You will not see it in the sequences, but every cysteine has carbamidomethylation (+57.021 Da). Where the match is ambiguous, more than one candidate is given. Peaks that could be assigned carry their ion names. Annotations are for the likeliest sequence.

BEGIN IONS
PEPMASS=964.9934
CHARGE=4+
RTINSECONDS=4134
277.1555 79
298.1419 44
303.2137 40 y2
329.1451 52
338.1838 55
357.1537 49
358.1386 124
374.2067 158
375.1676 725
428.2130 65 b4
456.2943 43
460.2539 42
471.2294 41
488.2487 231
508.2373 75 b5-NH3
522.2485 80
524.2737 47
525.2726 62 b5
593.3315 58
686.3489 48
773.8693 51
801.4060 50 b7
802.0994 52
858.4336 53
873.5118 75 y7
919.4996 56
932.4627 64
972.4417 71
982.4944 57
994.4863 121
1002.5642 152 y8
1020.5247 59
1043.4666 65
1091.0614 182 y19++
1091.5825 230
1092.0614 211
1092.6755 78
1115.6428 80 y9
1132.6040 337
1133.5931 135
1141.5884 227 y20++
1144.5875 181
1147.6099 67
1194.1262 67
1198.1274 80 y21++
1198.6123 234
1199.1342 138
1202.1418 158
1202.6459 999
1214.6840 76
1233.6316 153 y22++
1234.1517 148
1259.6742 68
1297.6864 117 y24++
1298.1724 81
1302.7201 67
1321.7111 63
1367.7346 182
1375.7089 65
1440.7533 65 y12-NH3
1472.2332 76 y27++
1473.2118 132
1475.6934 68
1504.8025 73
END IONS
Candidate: VVDNPIYLSDM(+15.99)GAALTGAESHELQDVLEETNILKR (very likely, 90%)
Chemical formula: C166H270N44O59S | Error: +6.3 ppm | Explained intensity: 19% | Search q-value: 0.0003 | Protein match: Lon protease homolog, mitochondrial (Lonp1, Q8CGK3) | Protein positions: 313-347 | Protein's organism: Mus musculus | Precursor neutral mass: 3855.944 Da | Order taken from the database: V1-N4, I6-Y7, S9-M11, G12-A13, G17-V26, E29-L33, K34-R35

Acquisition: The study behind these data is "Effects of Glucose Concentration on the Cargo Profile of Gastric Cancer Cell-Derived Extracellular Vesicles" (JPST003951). The sample was prepared from Mus musculus. The sample: strain: GAN-KP gastric cancer cells; material: extracellular vesicles from conditioned medium. Peptides were produced with trypsin as the protease. Instrument | Q Exactive.